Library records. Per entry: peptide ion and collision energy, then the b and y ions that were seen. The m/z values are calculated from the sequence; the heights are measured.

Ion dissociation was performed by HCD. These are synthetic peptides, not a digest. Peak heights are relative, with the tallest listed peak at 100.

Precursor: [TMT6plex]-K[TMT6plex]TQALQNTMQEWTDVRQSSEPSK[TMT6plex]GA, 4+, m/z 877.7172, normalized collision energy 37
[294.218,2] "b_1^2"
[344.742,3] "b_2^2"
[408.771,19] "b_3^2"
[444.289,31] "b_4^2"
[500.831,30] "b_5^2"
[504.334,4] "y_3"
[564.861,35] "b_6^2"
[587.428,6] "b_1"
[621.882,30] "b_7^2"
[638.346,5] "y_10^2"
[672.406,25] "b_8^2"
[687.881,100] "y_11^2"
[737.926,12] "b_9^2"
[745.394,4] "y_12^2"
[795.918,6] "y_13^2"
[801.956,11] "b_10^2"
[816.534,5] "b_3"
[817.462,8] "y_6"
[866.477,15] "b_11^2"
[887.571,10] "b_4"
[888.958,17] "y_14^2"
[904.494,3] "y_7"
[953.479,15] "y_15^2"
[991.526,5] "y_8"
[1000.656,7] "b_5"
[1017.508,11] "y_16^2"
[1067.554,8] "b_14^2"
[1083.028,10] "y_17^2"
[1128.714,6] "b_6"
[1133.552,6] "y_18^2"
[1190.574,11] "y_19^2"
[1242.757,3] "b_7"
[1254.603,4] "y_20^2"
[1343.805,3] "b_8"
[1374.754,3] "y_11"

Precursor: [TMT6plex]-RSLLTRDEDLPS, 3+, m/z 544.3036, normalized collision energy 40
[193.639,2] "b_1^2"
[203.103,51] "y_2"
[237.155,2] "b_2^2"
[386.271,2] "b_1"
[478.814,3] "b_6^2"
[536.327,12] "b_7^2"
[579.804,2] "y_10^2"
[600.849,9] "b_8^2"
[658.362,100] "b_9^2"
[714.904,4] "b_10^2"

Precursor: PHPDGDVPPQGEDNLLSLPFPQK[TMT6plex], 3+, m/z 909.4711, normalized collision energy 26
[235.119,7] "b_2"
[301.197,25] "y_3^2"
[376.276,11] "y_1"
[423.258,21] "y_5^2"
[479.800,7] "y_6^2"
[601.387,43] "y_3"
[718.315,25] "b_7"
[728.310,11] "b_14^2"
[748.456,4] "y_4"
[784.852,14] "b_15^2"
[841.394,11] "b_16^2"
[845.508,100] "y_5"
[884.910,14] "b_17^2"
[941.453,7] "b_18^2"
[958.592,7] "y_6"
[1005.049,7] "y_16^2"
[1045.624,14] "y_7"
[1158.708,4] "y_8"

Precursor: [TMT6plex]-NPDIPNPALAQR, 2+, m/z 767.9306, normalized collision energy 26
[175.119,17] "y_1"
[303.178,2] "y_2"
[344.213,100] "b_1"
[374.215,4] "y_3"
[441.266,3] "b_2"
[487.299,2] "y_4"
[556.293,99] "b_3"
[596.328,4] "y_11^2"
[655.389,8] "y_6"
[669.377,43] "b_4"
[866.484,54] "y_8"
[880.473,16] "b_6"
[979.568,85] "y_9"
[1048.562,5] "b_8"
[1094.595,3] "y_10"
[1161.646,10] "b_9"
[1191.648,95] "y_11"
[1232.684,6] "b_10"
[1360.742,10] "b_11"

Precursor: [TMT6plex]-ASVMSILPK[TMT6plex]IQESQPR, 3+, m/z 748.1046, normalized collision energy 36
[175.119,11] "y_1"
[272.172,26] "y_2"
[301.207,37] "b_1"
[388.239,37] "b_2"
[400.230,5] "y_3"
[487.262,26] "y_4"
[487.308,21] "b_3"
[616.305,11] "y_5"
[618.348,32] "b_4"
[656.383,100] "y_9^2"
[693.433,26] "b_9^2"
[705.380,68] "b_5"
[712.925,26] "y_10^2"
[744.363,16] "y_6"
[749.975,11] "b_10^2"
[812.983,11] "y_12^2"
[814.005,11] "b_11^2"
[818.464,37] "b_6"
[857.448,11] "y_7"
[878.503,21] "y_13^2"
[931.548,26] "b_7"
[971.553,11] "y_15^2"
[986.071,5] "b_14^2"
[1311.758,11] "y_9"

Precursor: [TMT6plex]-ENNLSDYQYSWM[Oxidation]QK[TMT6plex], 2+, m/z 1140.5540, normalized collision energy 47
[359.213,100] "b_1"
[376.276,47] "y_1"
[473.256,81] "b_2"
[504.334,24] "y_2"
[587.299,99] "b_3"
[700.383,33] "b_4"
[787.415,15] "b_5"
[902.442,79] "b_6"
[1065.505,11] "b_7"
[1193.564,5] "b_8"

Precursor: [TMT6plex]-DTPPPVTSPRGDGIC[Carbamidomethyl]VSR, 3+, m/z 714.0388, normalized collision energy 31
[175.119,40] "y_1"
[262.151,4] "y_2"
[345.197,47] "b_1"
[361.219,3] "y_3"
[446.245,47] "b_2"
[543.298,5] "b_3"
[558.783,9] "y_10^2"
[639.356,9] "b_10^2"
[640.350,4] "b_4"
[691.356,85] "y_6"
[725.380,100] "b_12^2"
[753.891,6] "b_13^2"
[799.409,20] "y_15^2"
[810.433,24] "b_14^2"
[836.472,12] "b_6"
[847.936,89] "y_16^2"
[863.404,19] "y_8"
[890.448,35] "b_15^2"
[898.460,84] "y_17^2"
[937.519,15] "b_7"
[939.983,22] "b_16^2"
[983.499,41] "b_17^2"
[1024.551,9] "b_8"